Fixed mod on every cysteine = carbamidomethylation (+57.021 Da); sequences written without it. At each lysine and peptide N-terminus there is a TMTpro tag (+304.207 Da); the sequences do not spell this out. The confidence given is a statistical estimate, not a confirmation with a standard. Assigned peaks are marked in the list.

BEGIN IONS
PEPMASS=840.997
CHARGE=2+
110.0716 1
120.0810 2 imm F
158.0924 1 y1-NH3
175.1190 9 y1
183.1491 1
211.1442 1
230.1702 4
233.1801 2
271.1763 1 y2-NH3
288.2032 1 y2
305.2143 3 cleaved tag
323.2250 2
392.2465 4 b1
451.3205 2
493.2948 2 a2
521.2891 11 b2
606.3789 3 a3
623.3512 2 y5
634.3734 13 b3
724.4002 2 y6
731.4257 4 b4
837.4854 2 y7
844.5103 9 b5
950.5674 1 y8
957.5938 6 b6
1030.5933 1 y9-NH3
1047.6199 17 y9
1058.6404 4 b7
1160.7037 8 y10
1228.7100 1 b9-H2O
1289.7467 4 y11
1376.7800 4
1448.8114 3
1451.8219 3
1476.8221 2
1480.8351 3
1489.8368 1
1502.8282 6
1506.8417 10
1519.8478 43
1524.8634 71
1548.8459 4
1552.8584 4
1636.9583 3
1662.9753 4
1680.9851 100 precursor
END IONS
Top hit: SELPLLTSTFLR (99%)
Mods: only the fixed ones | Organism: Python bivittatus | Neutral mass: 1679.979 Da | Order not shown by the fragments: S8-F10

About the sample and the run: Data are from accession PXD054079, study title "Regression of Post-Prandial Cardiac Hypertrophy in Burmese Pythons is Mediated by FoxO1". Species: Python bivittatus. Experimental condition: material: heart ventricle tissue; mixed: pooled feeding timepoints (TMT multiplex). The proteins were cleaved with trypsin. Mass spectrometer: Q Exactive HF-X. Where isotope peaks gave a fragment's charge, it was converted to its singly charged m/z.